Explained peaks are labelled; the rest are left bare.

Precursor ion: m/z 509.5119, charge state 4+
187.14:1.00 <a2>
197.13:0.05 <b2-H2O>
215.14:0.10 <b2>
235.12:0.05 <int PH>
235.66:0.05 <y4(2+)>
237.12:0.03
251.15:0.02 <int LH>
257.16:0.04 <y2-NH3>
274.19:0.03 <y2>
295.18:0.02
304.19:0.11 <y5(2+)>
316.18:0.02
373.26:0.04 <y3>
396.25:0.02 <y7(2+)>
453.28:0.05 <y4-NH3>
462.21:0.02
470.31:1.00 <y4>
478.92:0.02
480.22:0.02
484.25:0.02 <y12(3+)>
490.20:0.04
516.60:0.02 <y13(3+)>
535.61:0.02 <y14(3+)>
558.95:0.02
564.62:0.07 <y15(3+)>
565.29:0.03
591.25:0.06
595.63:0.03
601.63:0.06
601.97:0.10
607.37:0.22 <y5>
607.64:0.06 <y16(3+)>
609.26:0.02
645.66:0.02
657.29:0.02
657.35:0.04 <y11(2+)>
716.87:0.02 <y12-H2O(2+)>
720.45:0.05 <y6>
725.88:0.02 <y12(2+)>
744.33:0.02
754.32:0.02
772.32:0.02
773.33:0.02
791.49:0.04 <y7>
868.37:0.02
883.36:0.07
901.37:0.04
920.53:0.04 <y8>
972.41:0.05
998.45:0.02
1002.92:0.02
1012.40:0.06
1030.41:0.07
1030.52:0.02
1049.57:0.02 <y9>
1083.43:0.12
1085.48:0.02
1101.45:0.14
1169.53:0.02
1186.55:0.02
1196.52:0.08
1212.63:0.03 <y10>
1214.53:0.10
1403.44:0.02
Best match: TIESGPHTYEEALHPVVR 99%
Mods: none; Calculated monoisotopic mass: 2034.0171 Da; Backbone bonds with an ion: 15 of 17; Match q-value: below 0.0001; Source protein: Sulfite reductase, dissimilatory-type, beta subunit (dsrB-1, Q8KE39); Observed mass: 2034.018 Da; Residues the ladder does not order: T1-I2, V17-R18

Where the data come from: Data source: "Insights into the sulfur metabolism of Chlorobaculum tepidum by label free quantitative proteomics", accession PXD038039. Sample origin: Chlorobaculum tepidum TLS. Recorded for this sample: material: whole cell lysate; time: 40 hours post incubation. The proteins had been digested by trypsin. The method of fragmentation was HCD.